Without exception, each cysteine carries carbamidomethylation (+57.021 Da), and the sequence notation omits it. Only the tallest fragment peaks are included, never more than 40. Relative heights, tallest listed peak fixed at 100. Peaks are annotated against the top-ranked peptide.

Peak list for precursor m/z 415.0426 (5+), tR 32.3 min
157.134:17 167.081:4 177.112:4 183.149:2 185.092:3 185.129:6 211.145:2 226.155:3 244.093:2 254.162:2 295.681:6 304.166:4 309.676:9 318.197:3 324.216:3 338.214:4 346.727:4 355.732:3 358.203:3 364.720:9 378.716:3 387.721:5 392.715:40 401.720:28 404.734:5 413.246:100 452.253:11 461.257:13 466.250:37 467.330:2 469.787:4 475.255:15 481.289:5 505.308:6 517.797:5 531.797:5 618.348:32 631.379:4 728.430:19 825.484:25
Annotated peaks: 631.379 (y5), 728.430 (y6 +P), 364.720 (y6++), 825.484 (y7 +P), 413.246 (y7++), 469.787 (y8++ +I), 505.308 (y9++ +A), 254.162 (b2 +RP), 481.289 (b4 +NL), 618.348 (b5 +H), 309.676 (b5++), 358.203 (b6++ +P), 401.720 (b7++ +S), 475.255 (b8++ +F), 531.797 (b9++ +I), 244.093 (y2-H2O), 404.734 (y7-NH3++), 392.715 (b7-H2O++), 466.250 (b8-H2O++), 157.134 (internal IA-CO), 167.081 (internal PS-H2O), 183.149 (internal IP-CO), 185.092 (internal PS), 185.129 (internal IA), 211.145 (internal IP), 226.155 (internal PK)
Peptide: RPNLHPSFIAIPPKKIQD, 99%
PTMs: none | Chemical formula: C96H155N27O24 | Bonds covered: 11 of 17 | Observed mass: 2070.177 Da

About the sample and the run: Derived from Homo sapiens. Experimental condition: material: breast milk. The spectra were recorded with HCD fragmentation.